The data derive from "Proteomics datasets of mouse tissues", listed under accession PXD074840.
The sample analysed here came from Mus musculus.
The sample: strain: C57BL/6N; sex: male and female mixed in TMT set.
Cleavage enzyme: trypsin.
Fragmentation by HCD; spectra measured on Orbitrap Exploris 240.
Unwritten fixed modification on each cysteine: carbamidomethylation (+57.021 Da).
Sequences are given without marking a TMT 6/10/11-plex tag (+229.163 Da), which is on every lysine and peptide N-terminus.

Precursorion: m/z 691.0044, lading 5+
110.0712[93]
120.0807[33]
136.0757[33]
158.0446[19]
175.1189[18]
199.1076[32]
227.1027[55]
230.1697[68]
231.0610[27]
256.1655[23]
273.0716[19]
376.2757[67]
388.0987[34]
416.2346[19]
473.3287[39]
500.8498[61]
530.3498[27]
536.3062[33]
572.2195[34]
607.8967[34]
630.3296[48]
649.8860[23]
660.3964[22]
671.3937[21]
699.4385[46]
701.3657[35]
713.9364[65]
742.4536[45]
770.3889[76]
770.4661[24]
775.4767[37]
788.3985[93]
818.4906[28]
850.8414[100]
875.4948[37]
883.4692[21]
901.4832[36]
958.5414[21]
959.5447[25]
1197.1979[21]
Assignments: y1 at 376.2757, y2 at 473.3287, y3 at 530.3498, y5 2+ at 500.8498, y7 2+ at 607.8967, y9 2+ at 713.9364, y14 3+ at 699.4385, y15 3+ at 742.4536, y16 3+ at 775.4767, y17 3+ at 818.4906, y18 3+ at 850.8414, b2 at 416.2346, b4 at 630.3296, b5 at 701.3657, b6 at 788.3985, b7 at 901.4832, b6-H2O at 770.3889, b7-H2O at 883.4692, int. PE-CO at 199.1076, int. PE at 227.1027, intact tag at 230.1697
Hits:
#1 ADVDASLPEVEGGVKVPDVDIKGPK | 0.99
Modified residues: only the fixed ones
Chemical formula: C143[13C]16H264N32[15N]4O47
Theoretical neutral mass: 3449.9793 Da
Precursor error: +1.8 ppm
Matched intensity: 65%
Bonds covered: 15 of 24
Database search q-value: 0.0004
Organism: Mus musculus
Observed mass: 3449.986 Da
Stretches of unproven order: A1-D2, V3-D4, G12-V16, P17-D18, V19-D20, I21-K22